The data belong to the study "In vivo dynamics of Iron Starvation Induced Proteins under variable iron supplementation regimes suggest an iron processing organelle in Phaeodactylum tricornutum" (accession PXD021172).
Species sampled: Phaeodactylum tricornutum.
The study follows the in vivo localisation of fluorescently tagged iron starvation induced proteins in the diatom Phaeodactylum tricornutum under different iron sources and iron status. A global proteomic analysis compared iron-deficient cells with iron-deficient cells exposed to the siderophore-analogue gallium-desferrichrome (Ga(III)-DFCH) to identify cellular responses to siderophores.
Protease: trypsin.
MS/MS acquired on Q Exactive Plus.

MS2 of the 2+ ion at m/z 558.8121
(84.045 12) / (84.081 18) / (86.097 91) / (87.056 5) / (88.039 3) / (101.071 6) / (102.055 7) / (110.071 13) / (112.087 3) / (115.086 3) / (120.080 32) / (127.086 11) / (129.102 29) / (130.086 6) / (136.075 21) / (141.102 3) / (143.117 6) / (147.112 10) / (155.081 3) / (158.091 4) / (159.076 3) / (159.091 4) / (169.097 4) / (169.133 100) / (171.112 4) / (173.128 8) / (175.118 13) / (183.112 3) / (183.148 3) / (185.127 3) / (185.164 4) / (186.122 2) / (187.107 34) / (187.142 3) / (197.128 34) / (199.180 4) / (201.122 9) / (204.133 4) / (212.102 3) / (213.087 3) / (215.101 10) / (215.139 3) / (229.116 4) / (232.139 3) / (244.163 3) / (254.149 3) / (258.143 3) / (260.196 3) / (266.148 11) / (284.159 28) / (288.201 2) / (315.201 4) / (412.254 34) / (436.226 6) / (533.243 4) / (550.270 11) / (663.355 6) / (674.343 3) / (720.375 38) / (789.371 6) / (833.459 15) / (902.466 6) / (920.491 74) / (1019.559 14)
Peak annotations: [(175.118, "y1+"), (232.139, "y2+"), (436.226, "y4+"), (550.270, "y5+"), (663.355, "y6+"), (720.375, "y7+"), (833.459, "y8+"), (920.491, "y9+"), (1019.559, "y10+"), (197.128, "b2+"), (284.159, "b3+"), (158.091, "y1-NH3+"), (533.243, "y5-NH3+"), (266.148, "b3-H2O+"), (169.133, "a2+"), (143.117, "internal LG-CO"), (169.097, "internal VS-H2O"), (171.112, "internal LG"), (173.128, "internal SL-CO"), (183.112, "internal SL-H2O"), (187.107, "internal VS"), (201.122, "internal SL"), (258.143, "internal SLG"), (86.097, "imm(L/I)"), (87.056, "imm(N)"), (112.087, "imm(R-NH3)"), (120.080, "imm(F)")]
Rank 1: PVSLGINGFGR (confidence 0.99)
Modified residues: none; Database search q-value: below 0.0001